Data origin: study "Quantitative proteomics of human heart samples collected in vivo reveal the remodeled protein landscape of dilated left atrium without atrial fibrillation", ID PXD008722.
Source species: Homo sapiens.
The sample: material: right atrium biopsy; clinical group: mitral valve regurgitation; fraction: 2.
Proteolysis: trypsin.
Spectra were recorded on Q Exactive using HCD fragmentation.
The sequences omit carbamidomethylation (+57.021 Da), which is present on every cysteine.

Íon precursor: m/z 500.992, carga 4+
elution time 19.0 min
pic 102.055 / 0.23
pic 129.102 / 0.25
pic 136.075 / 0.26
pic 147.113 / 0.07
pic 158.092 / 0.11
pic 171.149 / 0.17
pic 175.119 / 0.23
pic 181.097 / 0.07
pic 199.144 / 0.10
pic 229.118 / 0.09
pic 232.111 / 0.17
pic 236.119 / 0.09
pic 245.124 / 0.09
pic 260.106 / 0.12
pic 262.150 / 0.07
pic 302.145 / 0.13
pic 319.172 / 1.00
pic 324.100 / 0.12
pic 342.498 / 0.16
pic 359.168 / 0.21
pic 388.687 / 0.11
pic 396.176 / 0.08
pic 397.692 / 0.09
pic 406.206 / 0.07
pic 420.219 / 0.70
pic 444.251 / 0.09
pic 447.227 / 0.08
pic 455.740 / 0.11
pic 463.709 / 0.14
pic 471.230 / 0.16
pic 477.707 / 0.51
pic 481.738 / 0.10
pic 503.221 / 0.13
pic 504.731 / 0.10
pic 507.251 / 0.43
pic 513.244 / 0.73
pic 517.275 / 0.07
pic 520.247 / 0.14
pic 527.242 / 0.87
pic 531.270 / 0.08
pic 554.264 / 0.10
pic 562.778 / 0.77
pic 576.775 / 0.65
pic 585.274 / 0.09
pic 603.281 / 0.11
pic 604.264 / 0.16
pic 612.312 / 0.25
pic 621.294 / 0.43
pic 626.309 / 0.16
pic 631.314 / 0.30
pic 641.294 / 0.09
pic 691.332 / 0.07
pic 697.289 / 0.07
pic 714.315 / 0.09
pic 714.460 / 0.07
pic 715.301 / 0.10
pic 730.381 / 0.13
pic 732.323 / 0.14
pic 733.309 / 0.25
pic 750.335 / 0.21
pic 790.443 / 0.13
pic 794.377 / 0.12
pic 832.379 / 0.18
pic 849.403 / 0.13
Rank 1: RSDSGKYCVVVENSTGSR - 0.99
Mods: only the fixed ones; Elemental formula: C80H133N27O31S; Monoisotopic mass: 1999.9382 Da; Explained intensity: 66%; Cleavages seen: 14 of 17; Taxon: Homo sapiens; Measured neutral mass: 1999.939 Da; Residues whose order the peaks leave open: R1-D3, S4-G5
Ions assigned: 102.055 Imm-E | 136.075 Imm-Y | 158.092 y1-17 | 171.149 int(VV-28) | 175.119 y1 | 199.144 int(VV) | 229.118 int(VE) | 232.111 int(CV-28) | 245.124 y2-17 | 260.106 int(CV) | 262.150 y2 | 302.145 y3-17 | 319.172 y3 | 324.100 int(YC) | 359.168 b3 | 388.687 b7-18^2+ | 397.692 b7^2+ | 420.219 y4 | 477.707 b8^2+ | 503.221 b5 | 507.251 y5 | 527.242 b9^2+ | 576.775 b10^2+ | 603.281 y6-18 | 604.264 y6-17 | 621.294 y6 | 626.309 b11^2+ | 631.314 b6 | 732.323 y7-18 | 733.309 y7-17 | 750.335 y7 | 794.377 b7 | 832.379 y8-17 | 849.403 y8